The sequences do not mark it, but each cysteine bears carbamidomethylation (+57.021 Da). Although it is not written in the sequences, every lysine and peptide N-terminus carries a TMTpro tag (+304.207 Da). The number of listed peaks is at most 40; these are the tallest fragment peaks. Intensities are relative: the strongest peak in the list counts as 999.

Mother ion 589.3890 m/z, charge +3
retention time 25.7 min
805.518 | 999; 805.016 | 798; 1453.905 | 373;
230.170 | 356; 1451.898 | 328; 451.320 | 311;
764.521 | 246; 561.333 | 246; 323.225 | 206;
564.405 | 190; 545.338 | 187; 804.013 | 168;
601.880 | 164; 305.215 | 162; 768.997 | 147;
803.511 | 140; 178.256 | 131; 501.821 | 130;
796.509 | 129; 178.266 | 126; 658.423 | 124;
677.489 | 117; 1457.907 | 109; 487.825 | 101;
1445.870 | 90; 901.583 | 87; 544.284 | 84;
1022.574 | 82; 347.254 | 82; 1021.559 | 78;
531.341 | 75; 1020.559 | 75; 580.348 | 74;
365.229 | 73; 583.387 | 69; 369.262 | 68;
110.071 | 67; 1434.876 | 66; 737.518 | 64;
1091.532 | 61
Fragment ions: 110.071 [imm(H)], 305.215 [cleaved tag], 369.262 [b1^2+], 451.320 [y1], 501.821 [b3^2+], 545.338 [b4^2+], 564.405 [y2], 583.387 [parent-H2O^3+], 601.880 [b5^2+], 658.423 [b6^2+], 677.489 [y3], 737.518 [b1], 764.521 [y4], 901.583 [y5]
Possible peptides:
* KQHSLLK | 99%
Calculated monoisotopic mass: 1765.1396 Da
Matched intensity: 28%
Observed mass: 1765.145 Da
Residues the ladder does not order: none

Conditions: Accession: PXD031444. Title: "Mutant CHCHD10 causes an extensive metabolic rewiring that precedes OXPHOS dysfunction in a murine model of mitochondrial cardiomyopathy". The sample was sourced from Mus musculus. Experimental condition: material: heart. The protease here was trypsin. Acquisition: HCD on Orbitrap Fusion Lumos.